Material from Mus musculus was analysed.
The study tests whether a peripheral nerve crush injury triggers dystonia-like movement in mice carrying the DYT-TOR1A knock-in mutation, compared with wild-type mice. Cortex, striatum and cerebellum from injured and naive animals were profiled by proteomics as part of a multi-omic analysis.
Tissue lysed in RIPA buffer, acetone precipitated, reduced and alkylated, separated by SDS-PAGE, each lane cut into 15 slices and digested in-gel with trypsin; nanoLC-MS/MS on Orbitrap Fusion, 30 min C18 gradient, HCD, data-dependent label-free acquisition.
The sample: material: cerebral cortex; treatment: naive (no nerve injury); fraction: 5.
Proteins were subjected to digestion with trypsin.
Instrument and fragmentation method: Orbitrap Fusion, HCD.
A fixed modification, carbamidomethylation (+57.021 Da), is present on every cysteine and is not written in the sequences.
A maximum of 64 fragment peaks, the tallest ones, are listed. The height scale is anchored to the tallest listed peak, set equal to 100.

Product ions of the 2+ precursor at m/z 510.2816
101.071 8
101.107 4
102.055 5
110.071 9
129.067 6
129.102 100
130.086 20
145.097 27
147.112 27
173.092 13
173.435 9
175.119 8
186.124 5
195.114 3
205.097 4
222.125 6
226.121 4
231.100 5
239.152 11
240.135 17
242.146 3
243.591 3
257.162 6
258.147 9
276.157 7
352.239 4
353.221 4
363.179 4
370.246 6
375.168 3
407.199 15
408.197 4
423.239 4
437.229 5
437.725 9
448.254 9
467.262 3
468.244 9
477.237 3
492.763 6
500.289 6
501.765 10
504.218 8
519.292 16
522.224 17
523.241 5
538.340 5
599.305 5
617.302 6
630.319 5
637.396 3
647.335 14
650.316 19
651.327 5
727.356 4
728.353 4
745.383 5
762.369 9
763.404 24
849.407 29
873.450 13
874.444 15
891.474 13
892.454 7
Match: KQIKDMEK (prob. 0.99)
Mods: none
Elemental formula: C43H78N12O14S
Monoisotopic mass: 1018.5481 Da
Bond coverage: 7 of 7
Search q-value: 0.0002
Organism: Mus musculus
Neutral mass: 1018.549 Da
Order taken from the database: none
Matched peaks: 129.10 -> y(1)-H2O, 147.11 -> y(1), 763.40 -> y(6), 130.09 -> y(1)-NH3, 650.32 -> y(5), 522.22 -> y(4), 240.14 -> b(2)-NH3, 874.44 -> y(7)-NH3, 407.20 -> y(3), 873.45 -> b(7), 891.47 -> y(7), 239.15 -> b(2)-H2O, 501.77 -> p-NH3²⁺, 258.15 -> y(2)-H2O, 437.73 -> y(7)-NH3²⁺, 101.07 -> imm Q, 504.22 -> y(4)-H2O, 276.16 -> y(2), 257.16 -> b(2), 370.25 -> b(3), 745.38 -> y(6)-H2O, 437.23 -> b(7)²⁺, 102.06 -> imm E, 352.24 -> b(3)-H2O, 353.22 -> b(3)-NH3, 101.11 -> a(1), 375.17 -> KDM internal